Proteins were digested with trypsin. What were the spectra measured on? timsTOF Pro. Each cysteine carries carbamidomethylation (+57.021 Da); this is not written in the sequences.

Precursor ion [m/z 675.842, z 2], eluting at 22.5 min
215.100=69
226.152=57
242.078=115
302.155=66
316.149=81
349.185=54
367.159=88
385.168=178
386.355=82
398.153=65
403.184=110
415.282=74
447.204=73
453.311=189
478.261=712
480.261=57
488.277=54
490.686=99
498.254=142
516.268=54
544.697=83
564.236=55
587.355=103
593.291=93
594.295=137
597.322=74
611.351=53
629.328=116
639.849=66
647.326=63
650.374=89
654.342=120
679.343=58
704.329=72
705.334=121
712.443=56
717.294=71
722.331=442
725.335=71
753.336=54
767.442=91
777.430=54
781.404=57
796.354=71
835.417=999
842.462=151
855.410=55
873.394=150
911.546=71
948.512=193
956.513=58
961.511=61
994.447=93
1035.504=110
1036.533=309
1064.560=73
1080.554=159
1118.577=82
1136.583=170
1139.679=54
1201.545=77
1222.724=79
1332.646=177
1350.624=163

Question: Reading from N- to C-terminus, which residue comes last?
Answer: The residue is tyrosine (Y).

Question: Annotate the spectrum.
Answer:
478.261,y4
593.291,y5
722.331,y6
835.417,y7
948.512,y8
1136.583,y10
215.100,b2
316.149,b3
403.184,b4
516.268,b5
704.329,y6-H2O
1118.577,y10-H2O
385.168,b4-H2O
498.254,b5-H2O
611.351,b6-H2O
855.410,b8-H2O
1080.554,b10-H2O
226.152,internal-PK

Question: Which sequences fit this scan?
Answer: DVTSLLEDPKAY
P(correct): 99%